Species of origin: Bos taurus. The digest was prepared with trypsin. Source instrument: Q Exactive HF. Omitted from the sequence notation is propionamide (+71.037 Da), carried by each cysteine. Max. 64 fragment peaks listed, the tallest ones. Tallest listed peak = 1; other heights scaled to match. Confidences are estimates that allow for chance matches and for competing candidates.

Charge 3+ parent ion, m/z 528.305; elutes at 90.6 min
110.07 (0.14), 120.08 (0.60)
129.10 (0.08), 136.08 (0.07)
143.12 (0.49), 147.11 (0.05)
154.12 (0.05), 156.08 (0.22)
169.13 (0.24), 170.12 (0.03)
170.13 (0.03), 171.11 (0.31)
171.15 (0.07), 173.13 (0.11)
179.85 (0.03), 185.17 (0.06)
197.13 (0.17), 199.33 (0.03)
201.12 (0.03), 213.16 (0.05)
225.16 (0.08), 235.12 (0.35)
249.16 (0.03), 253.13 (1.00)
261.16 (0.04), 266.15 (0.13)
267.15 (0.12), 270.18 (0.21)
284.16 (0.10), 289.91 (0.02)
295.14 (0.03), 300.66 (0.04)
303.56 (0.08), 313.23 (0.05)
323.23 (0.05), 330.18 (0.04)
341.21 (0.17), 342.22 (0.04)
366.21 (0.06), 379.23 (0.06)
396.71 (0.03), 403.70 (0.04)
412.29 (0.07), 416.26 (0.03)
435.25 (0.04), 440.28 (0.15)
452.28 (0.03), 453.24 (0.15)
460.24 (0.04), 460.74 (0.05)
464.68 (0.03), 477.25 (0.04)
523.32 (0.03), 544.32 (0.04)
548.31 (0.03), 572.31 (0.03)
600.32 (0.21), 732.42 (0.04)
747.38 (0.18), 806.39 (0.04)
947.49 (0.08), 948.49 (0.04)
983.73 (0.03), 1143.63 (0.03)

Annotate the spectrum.
y1 (156.08), y2 (253.13), y3 (366.21), y4 (453.24), y5 (600.32), y5++ (300.66), y6 (747.38), y8 (947.49), y10 (1143.63), y10++ (572.31), b2 (171.11), b3 (270.18), b5 (440.28), y2-H2O (235.12), a2 (143.12), a5 (412.29), internal VP-CO (169.13), internal SI-CO (173.13), internal LV-CO (185.17), internal VP (197.13), internal SI (201.12), internal LV (213.16), internal IF (261.16), internal PVS-H2O (266.15), internal FF-CO (267.15), internal PVS (284.16), internal FF (295.14), internal PVSIF (544.32), immonium H (110.07), immonium F (120.08), internal VP-CO isotope (170.13)

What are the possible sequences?
GLVAVPVSIFFSLPH (firm)